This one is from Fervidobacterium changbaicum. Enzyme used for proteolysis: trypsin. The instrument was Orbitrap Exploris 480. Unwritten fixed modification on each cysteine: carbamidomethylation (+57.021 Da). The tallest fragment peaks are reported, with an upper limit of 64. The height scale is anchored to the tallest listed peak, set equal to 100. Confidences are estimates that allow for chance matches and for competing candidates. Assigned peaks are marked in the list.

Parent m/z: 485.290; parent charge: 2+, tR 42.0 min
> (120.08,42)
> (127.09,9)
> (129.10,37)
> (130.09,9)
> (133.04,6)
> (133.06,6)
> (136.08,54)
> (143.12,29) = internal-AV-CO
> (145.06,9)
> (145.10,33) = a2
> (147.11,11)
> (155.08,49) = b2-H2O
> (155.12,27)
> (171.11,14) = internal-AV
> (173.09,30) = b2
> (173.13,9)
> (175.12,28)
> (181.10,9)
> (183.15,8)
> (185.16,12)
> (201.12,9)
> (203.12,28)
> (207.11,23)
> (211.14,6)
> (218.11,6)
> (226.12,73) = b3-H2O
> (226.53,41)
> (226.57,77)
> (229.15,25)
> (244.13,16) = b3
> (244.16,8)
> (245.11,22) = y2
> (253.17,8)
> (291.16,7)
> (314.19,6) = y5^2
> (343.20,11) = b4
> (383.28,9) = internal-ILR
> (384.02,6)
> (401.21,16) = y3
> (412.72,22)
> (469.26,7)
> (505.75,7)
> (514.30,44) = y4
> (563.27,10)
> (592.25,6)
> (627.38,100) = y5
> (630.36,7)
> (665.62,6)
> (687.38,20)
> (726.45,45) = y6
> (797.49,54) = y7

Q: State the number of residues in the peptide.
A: Length: 9 residues.

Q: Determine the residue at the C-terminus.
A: It is glutamate (E).

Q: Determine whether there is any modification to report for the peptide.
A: Nope.

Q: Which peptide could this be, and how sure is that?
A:
#1 ATAVILRPE, probability 0.99

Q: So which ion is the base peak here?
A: The ion observed at m/z 627.38 is y5. It represents the last 5 residues (ILRPE), charge 1+.

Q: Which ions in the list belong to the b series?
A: b2, b3 and b4.

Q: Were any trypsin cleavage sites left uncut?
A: No missed sites.